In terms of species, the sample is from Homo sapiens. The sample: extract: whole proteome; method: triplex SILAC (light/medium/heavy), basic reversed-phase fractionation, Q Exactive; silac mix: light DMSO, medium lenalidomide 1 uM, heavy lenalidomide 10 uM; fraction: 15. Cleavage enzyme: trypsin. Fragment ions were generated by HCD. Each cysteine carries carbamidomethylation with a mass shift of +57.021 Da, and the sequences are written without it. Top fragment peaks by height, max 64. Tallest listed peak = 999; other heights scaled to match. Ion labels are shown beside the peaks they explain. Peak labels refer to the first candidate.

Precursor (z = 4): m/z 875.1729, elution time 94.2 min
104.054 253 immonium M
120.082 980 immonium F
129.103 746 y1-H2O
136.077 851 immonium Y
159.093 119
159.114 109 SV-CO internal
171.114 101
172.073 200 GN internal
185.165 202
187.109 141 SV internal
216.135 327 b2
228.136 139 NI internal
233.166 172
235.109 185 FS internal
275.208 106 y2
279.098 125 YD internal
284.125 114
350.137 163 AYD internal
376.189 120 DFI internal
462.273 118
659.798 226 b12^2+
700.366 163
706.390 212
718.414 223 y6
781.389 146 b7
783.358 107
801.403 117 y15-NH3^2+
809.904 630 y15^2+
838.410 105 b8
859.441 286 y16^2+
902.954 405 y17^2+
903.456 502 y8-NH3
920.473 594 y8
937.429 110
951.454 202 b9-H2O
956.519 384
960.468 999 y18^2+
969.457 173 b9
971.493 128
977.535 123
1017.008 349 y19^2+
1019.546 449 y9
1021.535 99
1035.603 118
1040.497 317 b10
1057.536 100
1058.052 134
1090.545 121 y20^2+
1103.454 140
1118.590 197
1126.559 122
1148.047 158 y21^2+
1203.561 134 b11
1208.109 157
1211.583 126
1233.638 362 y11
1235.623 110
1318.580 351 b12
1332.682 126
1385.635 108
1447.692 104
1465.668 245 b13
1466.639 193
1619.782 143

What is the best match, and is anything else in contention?
SKPFSSFGMAYDFIDSVGNDVDVVSDSENIKK
Certainty: 99%

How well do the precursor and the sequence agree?
The calculated m/z comes out at 875.1659, for an error of +8.0 ppm.